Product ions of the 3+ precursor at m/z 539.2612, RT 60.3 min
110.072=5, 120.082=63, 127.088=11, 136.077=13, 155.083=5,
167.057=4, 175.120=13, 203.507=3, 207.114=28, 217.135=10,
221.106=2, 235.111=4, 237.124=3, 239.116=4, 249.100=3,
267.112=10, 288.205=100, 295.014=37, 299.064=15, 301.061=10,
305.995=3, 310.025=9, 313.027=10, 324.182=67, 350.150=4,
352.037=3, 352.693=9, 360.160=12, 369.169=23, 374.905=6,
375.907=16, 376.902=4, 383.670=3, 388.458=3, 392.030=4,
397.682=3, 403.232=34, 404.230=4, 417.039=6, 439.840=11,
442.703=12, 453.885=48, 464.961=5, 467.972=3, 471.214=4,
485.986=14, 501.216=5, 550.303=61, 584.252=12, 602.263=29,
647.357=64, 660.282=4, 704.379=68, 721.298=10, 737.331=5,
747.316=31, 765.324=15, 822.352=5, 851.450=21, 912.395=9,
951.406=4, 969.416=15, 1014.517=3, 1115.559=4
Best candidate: SFEHTYFGPFDLR
Probability correct: 99%
Molecular formula: C77H102N18O21
Theoretical neutral mass: 1614.7467 Da
Share of listed intensity explained: 71%
Bonds covered: 10 of 12
From protein: Ly6/PLAUR domain-containing protein 5 (LYPD5, Q6UWN5)
Location: 30-42
Protein's organism: Homo sapiens
Residues the ladder does not order: S1-F2, E3-H4
Fragment assignments:
| m/z | ion |
|---|---|
| 288.205 | y2+ |
| 704.379 | y6+ |
| 324.182 | y5++ |
| 647.357 | y5+ |
| 120.082 | immonium F |
| 550.303 | y4+ |
| 403.232 | y3+ |
| 747.316 | b6-H2O+ |
| 602.263 | b5+ |
| 207.114 | a2+ |
| 851.450 | y7+ |
| 969.416 | b8+ |
| 765.324 | b6+ |
| 175.120 | y1+ |
| 136.077 | immonium Y |
| 360.160 | internal PFD |
| 584.252 | b5-H2O+ |
| 127.088 | internal GP-CO |
| 267.112 | internal EH |
| 912.395 | b7+ |
| 352.693 | y6++ |
| 110.072 | immonium H |
| 155.083 | internal GP |
| 501.216 | b4+ |
| 737.331 | a6+ |
| 1115.559 | y9+ |
| 951.406 | b8-H2O+ |
| 235.111 | b2+ |
| 239.116 | internal HT |
| 249.100 | internal EH-H2O |
| 1014.517 | y8+ |
| 221.106 | internal HT-H2O |

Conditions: Source species: Homo sapiens. The peptide ions were fragmented by HCD.